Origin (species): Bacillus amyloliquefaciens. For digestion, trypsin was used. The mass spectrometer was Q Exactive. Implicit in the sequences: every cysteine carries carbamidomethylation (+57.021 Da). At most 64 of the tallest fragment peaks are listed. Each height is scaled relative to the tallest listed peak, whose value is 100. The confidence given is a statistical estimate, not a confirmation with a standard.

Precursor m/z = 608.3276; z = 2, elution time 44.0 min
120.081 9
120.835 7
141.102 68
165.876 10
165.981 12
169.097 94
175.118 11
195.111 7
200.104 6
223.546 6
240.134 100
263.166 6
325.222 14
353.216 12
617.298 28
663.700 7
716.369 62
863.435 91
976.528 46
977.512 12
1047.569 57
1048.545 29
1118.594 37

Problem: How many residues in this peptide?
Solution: 11 residues long.

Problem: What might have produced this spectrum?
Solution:
  PAALFVQEANR [99%]

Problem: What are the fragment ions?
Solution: F immonium (120.081), a2 (141.102), b2 (169.097), y1 (175.118), b3 (240.134), a4 (325.222), b4 (353.216), y5 (617.298), y6 (716.369), y7 (863.435), y8 (976.528), y9 (1047.569), y10 (1118.594)

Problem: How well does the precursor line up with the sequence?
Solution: Calc. m/z 608.3277, error -0.1 ppm.

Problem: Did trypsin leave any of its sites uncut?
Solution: None were missed.

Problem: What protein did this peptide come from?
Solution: Phosphocarrier protein Chr (BKP66_08440, A0AAP7TBW5), residues 18 to 28 (shared; other genes: 1).